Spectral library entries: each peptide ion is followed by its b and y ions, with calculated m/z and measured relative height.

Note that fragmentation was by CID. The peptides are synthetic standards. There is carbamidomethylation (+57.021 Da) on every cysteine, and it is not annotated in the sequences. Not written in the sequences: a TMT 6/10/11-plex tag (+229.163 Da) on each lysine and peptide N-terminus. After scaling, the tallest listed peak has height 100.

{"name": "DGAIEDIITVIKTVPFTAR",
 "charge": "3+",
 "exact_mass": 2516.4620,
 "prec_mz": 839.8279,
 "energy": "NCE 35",
 "m_z": [246.156, 345.197, 345.700, 347.204, 402.219, 473.256, 494.272, 574.853, 586.340, 591.325, 631.395, 680.929, 690.393, 715.382, 731.453, 787.995, 791.441, 830.409, 844.537, 864.021, 902.051, 914.545, 943.493, 964.079, 966.572, 1012.606, 1023.114, 1056.578, 1058.633, 1086.140, 1087.143, 1136.664, 1148.699, 1157.625, 1172.182, 1256.694, 1261.783, 1360.851, 1369.778, 1461.899, 1574.983, 1688.067],
 "abundance": [1, 25, 6, 3, 10, 45, 4, 31, 39, 100, 37, 41, 32, 35, 49, 22, 69, 87, 27, 92, 22, 75, 61, 50, 18, 5, 28, 32, 11, 11, 70, 10, 50, 18, 35, 8, 45, 14, 10, 23, 6, 1],
 "label": ["y2+", "b1+", "y6++", "y3+", "b2+", "b3+", "y4+", "y8++", "b4+", "y5+", "y9++", "y10++", "y6+", "b5+", "y11++", "y12++", "y7+", "b6+", "y13++", "b12++", "y14++", "b13++", "b7+", "b14++", "y15++", "b15++", "y16++", "b8+", "y17++", "b16++", "y18++", "b17++", "y8+", "b9+", "b18++", "b10+", "y9+", "y10+", "b11+", "y11+", "y12+", "y13+"]}

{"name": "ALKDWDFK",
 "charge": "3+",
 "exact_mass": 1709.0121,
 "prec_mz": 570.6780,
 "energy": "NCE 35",
 "m_z": [301.207, 376.276, 386.278, 414.291, 443.792, 523.344, 536.831, 594.345, 638.371, 648.871, 667.879, 705.413, 824.450, 886.576, 939.477, 1187.682],
 "abundance": [5, 4, 6, 2, 100, 55, 7, 55, 6, 6, 4, 11, 38, 3, 4, 2],
 "label": ["b1+", "y1+", "b3++", "b2+", "b4++", "y2+", "b5++", "b6++", "y3+", "y6++", "b7++", "y7++", "y4+", "b4+", "y5+", "b6+"]}

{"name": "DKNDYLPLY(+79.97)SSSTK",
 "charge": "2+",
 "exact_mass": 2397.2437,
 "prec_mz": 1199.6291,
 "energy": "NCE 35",
 "m_z": [345.197, 376.276, 477.323, 564.355, 651.387, 652.839, 702.455, 738.419, 816.498, 931.525, 981.449, 1011.995, 1027.534, 1094.533, 1191.586, 1207.672, 1304.670, 1417.809, 1467.733, 1582.760, 1660.839, 1696.803],
 "abundance": [2, 6, 5, 4, 6, 2, 6, 11, 12, 100, 7, 1, 76, 49, 8, 34, 18, 8, 65, 8, 3, 4],
 "label": ["b1+", "y1+", "y2+", "y3+", "y4+", "y9++", "b2+", "y5+", "b3+", "b4+", "y6+", "b13++", "y13++", "y7+", "y8+", "b6+", "y9+", "b8+", "y10+", "y11+", "b9+", "y12+"]}

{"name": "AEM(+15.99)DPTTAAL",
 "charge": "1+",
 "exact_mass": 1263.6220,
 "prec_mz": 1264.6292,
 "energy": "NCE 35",
 "m_z": [430.250, 573.324, 577.285, 692.312, 890.413, 991.460, 1062.497, 1133.535],
 "abundance": [10, 3, 5, 100, 8, 15, 53, 71],
 "label": ["b2+", "y6+", "b3+", "b4+", "b6+", "b7+", "b8+", "b9+"]}

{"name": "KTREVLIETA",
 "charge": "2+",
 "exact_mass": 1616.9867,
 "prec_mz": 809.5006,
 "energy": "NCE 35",
 "m_z": [516.290, 536.848, 587.428, 593.390, 645.382, 649.932, 688.476, 714.453, 764.977, 774.424, 844.577, 930.525, 973.620, 1031.573, 1072.688, 1185.772, 1298.856, 1427.899],
 "abundance": [2, 8, 6, 28, 2, 31, 1, 100, 64, 34, 1, 2, 2, 6, 2, 5, 4, 2],
 "label": ["y9++", "b5++", "b1+", "b6++", "y6+", "b7++", "b2+", "b8++", "b9++", "y7+", "b3+", "y8+", "b4+", "y9+", "b5+", "b6+", "b7+", "b8+"]}

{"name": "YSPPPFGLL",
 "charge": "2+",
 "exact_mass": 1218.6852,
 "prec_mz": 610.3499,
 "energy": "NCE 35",
 "m_z": [245.186, 302.207, 480.266, 740.434, 918.492, 975.514],
 "abundance": [9, 9, 100, 55, 36, 64],
 "label": ["y2+", "y3+", "b2+", "y7+", "b6+", "b7+"]}

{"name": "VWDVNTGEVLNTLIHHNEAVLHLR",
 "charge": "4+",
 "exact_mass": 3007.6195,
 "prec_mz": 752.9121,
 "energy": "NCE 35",
 "m_z": [288.203, 329.239, 425.262, 484.613, 515.318, 538.346, 544.802, 627.027, 630.345, 637.414, 669.873, 670.041, 686.704, 689.048, 708.452, 724.718, 726.415, 729.413, 776.939, 793.768, 832.110, 833.960, 837.494, 843.456, 862.129, 890.502, 894.137, 907.815, 940.037, 944.504, 951.537, 961.023, 1001.525, 1004.558, 1029.552, 1033.069, 1088.596, 1130.568, 1225.655, 1229.636, 1338.739, 1342.720],
 "abundance": [4, 6, 5, 4, 4, 13, 9, 1, 50, 10, 2, 39, 6, 1, 19, 7, 27, 58, 22, 5, 3, 78, 10, 46, 6, 100, 3, 4, 40, 20, 15, 4, 9, 1, 3, 69, 9, 37, 6, 13, 2, 3],
 "label": ["y2+", "b1+", "y3+", "y12+++", "b2+", "y4+", "y9++", "y16+++", "b3+", "y5+", "y11++", "y17+++", "b16+++", "y18+++", "y6+", "b17+++", "y12++", "b4+", "y13++", "y21+++", "y22+++", "y14++", "y7+", "b5+", "b21+++", "y15++", "y23+++", "b22+++", "y16++", "b6+", "y8+", "b15++", "b7+", "y17++", "b16++", "y18++", "y9+", "b8+", "y10+", "b9+", "y11+", "b10+"]}